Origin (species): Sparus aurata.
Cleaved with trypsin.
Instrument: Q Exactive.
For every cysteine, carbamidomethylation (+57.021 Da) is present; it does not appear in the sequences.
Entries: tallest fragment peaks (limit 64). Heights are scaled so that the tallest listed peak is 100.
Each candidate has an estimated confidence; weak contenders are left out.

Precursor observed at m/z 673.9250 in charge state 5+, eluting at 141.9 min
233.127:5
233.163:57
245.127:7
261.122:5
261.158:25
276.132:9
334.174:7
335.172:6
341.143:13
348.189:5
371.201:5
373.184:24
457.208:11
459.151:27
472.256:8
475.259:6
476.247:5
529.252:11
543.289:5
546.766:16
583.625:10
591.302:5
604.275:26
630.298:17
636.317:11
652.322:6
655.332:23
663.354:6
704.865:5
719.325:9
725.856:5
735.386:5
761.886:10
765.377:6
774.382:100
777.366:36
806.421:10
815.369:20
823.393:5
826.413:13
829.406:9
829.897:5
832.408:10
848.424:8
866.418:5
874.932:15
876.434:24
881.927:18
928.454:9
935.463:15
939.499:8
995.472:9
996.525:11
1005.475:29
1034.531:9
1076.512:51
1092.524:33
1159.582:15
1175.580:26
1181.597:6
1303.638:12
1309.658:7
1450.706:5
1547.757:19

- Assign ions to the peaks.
  371.201 (y3 +HSK) | 636.317 (y5 +HQ) | 735.386 (y6 +V) | 806.421 (y7 +A) | 935.463 (y8 +E) | 1034.531 (y9 +V) | 1181.597 (y10 +F) | 591.302 (y10 2+) | 1309.658 (y12 +GA) | 655.332 (y12 2+) | 704.865 (y13 2+ +V) | 761.886 (y14 2+ +N) | 874.932 (y16 2+ +PE) | 583.625 (y16 3+) | 334.174 (b3 +GYI) | 826.413 (b8) | 996.525 (b10 +GL) | 1159.582 (b11 +Y)

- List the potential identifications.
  {"GYIANLGHGLYPDMDPENVGAFVEAVHQHSK": 0.98}

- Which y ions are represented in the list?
  y3, y5, y6, y7, y8, y9, y10, y12, y13, y14 and y16.

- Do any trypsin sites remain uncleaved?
  None.

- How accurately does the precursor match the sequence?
  Theory gives m/z 673.9260; the error is then -1.5 ppm.